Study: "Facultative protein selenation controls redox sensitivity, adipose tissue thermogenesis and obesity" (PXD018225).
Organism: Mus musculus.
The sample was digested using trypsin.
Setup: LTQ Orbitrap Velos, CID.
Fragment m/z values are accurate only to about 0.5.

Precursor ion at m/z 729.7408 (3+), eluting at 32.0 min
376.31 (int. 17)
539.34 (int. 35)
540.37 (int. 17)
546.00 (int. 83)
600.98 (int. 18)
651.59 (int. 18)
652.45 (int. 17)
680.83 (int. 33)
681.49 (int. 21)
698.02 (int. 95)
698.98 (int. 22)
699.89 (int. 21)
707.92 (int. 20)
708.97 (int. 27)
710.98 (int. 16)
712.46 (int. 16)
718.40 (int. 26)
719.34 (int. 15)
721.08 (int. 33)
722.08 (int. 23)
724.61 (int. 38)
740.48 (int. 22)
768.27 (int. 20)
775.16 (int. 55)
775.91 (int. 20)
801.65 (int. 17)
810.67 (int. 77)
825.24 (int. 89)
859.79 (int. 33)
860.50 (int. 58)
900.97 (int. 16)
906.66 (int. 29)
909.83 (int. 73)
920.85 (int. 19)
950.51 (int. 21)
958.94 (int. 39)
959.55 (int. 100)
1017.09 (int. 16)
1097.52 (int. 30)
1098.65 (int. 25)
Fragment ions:
| m/z | ion |
|---|---|
| 376.31 | y1 |
| 539.34 | y2 |
| 546.00 | y7 2+ |
| 680.83 | y9 2+ |
| 710.98 | b14 2+ |
| 712.46 | a8 |
| 724.61 | y10 2+ |
| 740.48 | b8 |
| 768.27 | b15 2+ |
| 775.16 | y11 2+ |
| 801.65 | y12-H2O 2+ |
| 810.67 | y12 2+ |
| 825.24 | b16 2+ |
| 859.79 | y13 2+ |
| 906.66 | b17 2+ |
| 909.83 | y14 2+ |
| 958.94 | y15 2+ |
| 1097.52 | b11 |
| 1098.65 | b11 isotope |
Sequence: NGVVVVATSNRPPEDLYK(+229.16)
Assignment confidence: confident, 99%
Theoretical neutral mass: 2186.1898 Da | Precursor error: +4.9 ppm | Species: Mus musculus